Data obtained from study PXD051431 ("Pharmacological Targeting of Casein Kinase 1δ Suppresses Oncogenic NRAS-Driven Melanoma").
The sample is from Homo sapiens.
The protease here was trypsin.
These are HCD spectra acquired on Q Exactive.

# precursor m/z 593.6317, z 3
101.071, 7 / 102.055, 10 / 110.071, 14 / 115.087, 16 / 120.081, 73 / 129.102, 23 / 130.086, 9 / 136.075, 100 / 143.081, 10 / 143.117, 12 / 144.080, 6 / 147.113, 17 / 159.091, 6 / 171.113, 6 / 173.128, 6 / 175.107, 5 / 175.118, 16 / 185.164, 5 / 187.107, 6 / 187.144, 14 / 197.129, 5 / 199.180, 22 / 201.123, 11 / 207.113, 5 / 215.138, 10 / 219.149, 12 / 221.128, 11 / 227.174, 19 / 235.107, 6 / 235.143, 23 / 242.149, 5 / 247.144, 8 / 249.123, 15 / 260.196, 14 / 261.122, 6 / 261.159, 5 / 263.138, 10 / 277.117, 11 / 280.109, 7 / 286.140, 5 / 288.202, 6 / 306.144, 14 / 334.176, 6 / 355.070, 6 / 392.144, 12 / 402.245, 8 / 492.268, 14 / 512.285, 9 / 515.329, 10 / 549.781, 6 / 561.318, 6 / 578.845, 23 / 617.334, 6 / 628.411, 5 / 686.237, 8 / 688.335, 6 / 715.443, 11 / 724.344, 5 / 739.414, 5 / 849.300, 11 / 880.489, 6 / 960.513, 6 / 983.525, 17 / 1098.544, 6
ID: AAYVFEDPFNIHDLK
Certainty: confident
Chemical formula: C84H119N19O24; Precursor mass error: +3.2 ppm; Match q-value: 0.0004; From protein: ATP-dependent 6-phosphofructokinase, liver type (PFKL, P17858); Position in protein: 591-605
Fragment assignments: 147.113 -> y1+ | 260.196 -> y2+ | 512.285 -> y4+ | 739.414 -> y6+ | 983.525 -> y8+ | 492.268 -> y8++ | 549.781 -> y9++ | 143.081 -> b2+ | 306.144 -> b3+ | 129.102 -> y1-H2O+ | 130.086 -> y1-NH3+ | 115.087 -> a2+ | 207.113 -> int AY-CO | 219.149 -> int VF-CO | 235.107 -> int AY | 235.143 -> int YV-CO | 247.144 -> int VF | 249.123 -> int FE-CO | 263.138 -> int YV | 277.117 -> int FE | 334.176 -> int AYV | 392.144 -> int FED | 724.344 -> int PFNIHD | 102.055 -> immonium E | 110.071 -> immonium H | 120.081 -> immonium F | 136.075 -> immonium Y